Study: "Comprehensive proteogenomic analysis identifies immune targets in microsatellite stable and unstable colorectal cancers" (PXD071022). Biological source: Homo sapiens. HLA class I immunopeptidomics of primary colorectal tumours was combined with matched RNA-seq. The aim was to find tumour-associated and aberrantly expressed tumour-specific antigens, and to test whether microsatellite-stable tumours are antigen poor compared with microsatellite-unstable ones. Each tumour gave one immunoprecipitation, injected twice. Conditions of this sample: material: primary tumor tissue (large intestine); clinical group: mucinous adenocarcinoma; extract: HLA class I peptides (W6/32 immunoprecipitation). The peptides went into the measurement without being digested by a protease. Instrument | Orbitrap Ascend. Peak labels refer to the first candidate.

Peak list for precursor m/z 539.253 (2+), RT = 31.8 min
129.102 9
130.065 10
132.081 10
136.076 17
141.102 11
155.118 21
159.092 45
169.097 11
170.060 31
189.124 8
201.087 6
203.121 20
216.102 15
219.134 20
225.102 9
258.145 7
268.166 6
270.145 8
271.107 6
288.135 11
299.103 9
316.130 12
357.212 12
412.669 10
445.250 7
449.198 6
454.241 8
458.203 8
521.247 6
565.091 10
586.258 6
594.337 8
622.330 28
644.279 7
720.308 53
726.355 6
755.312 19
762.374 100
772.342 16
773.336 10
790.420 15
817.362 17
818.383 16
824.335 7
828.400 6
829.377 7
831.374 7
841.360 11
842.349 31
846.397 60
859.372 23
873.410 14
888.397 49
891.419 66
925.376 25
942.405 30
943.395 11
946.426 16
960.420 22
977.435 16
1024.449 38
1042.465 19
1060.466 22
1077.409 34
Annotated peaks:
- y2, 219.134
- y7, 762.374
- y8, 891.419
- b2, 316.130
- b5, 644.279
- b6, 772.342
- b7, 859.372
- b8, 960.420
- y8-H2O, 873.410
- b6-NH3, 755.312
- b7-H2O, 841.360
- b7-NH3, 842.349
- b8-H2O, 942.405
- b8-NH3, 943.395
- a2, 288.135
- a7, 831.374
- EGRD internal, 458.203
- immonium W, 159.092
Peptide candidates:
1) WEGRDQSTV	99%
Formula: C45H68N14O17
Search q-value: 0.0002
Organism: Homo sapiens
Neutral mass: 1076.491 Da
Order not fixed by the main ion series: G3-D5